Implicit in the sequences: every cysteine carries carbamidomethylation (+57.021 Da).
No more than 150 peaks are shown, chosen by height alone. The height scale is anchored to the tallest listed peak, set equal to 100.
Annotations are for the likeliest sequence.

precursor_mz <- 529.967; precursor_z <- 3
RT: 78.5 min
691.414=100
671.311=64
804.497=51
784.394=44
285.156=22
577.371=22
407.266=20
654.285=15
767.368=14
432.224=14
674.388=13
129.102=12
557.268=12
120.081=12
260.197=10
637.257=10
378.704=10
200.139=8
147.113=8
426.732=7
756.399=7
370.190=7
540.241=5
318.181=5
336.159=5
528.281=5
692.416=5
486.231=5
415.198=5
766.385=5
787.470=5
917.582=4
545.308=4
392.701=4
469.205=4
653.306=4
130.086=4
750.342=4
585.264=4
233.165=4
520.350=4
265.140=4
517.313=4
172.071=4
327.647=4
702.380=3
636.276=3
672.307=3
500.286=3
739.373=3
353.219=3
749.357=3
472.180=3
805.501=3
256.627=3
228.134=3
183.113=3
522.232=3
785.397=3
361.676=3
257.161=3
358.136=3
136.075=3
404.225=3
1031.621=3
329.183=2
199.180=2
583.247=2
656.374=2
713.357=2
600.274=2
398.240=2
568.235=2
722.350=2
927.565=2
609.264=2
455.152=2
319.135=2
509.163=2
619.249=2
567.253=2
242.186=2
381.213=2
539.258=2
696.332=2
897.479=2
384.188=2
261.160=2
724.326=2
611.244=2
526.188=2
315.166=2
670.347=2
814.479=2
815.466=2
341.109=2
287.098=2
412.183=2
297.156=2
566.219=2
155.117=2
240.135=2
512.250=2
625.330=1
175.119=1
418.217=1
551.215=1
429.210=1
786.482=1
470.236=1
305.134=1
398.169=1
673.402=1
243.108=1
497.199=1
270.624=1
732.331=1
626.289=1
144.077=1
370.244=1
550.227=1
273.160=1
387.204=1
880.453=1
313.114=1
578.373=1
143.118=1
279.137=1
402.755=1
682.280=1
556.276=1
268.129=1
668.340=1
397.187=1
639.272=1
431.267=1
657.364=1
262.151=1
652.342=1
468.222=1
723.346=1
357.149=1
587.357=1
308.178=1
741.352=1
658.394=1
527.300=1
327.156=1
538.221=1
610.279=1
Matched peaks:
147.113: y(1)+
260.197: y(2)+
407.266: y(3)+
520.350: y(4)+
577.371: y(5)+
691.414: y(6)+
804.497: y(7)+
402.755: y(7)++
917.582: y(8)+
1031.621: y(9)+
200.139: b(2)+
315.166: b(3)+
429.210: b(4)+
486.231: b(5)+
557.268: b(6)+
279.137: b(6)++
671.311: b(7)+
336.159: b(7)++
784.394: b(8)+
392.701: b(8)++
897.479: b(9)+
129.102: y(1)-H2O+
130.086: y(1)-NH3+
242.186: y(2)-H2O+
674.388: y(6)-NH3+
787.470: y(7)-NH3+
183.113: b(2)-NH3+
297.156: b(3)-H2O+
412.183: b(4)-NH3+
468.222: b(5)-H2O+
469.205: b(5)-NH3+
539.258: b(6)-H2O+
540.241: b(6)-NH3+
270.624: b(6)-NH3++
653.306: b(7)-H2O+
654.285: b(7)-NH3+
327.156: b(7)-H2O++
327.647: b(7)-NH3++
766.385: b(8)-H2O+
767.368: b(8)-NH3+
384.188: b(8)-NH3++
880.453: b(9)-NH3+
756.399: a(8)+
144.077: int. NG-CO
172.071: int. NG
228.134: int. NI
233.165: int. LF-CO
243.108: int. NGA
261.160: int. LF
285.156: int. ING
287.098: int. DNG
318.181: int. GLF
357.149: int. NGAN
358.136: int. DNGA
398.240: int. IING
431.267: int. GLFL
432.224: int. NGLF
120.081: immonium F
578.373: y(5)+ isotope
692.416: y(6)+ isotope
785.397: b(8)+ isotope
805.501: y(7)+ isotope
Proposed peptides:
- AKDNGANIINGLFLK (prob. 99%)
Modified residues: none | Theoretical neutral mass: 1586.8780 Da | Intensity explained: 74% | Bond coverage: 13 of 14 | Protein: Geranylgeranyl diphosphate reductase, chloroplastic (KIW84_041657, A0A9D4XD85) | Taxon: Pisum sativum | Precursor neutral mass: 1586.879 Da

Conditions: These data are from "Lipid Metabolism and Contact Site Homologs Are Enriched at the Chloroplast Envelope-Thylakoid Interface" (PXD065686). The sample was prepared from Lathyrus oleraceus. The sample: material: chloroplast membrane fraction; extract: sucrose gradient membrane fraction, in-gel tryptic digest. Enzyme: trypsin. The mass spectrometer used for acquisition was Orbitrap Eclipse.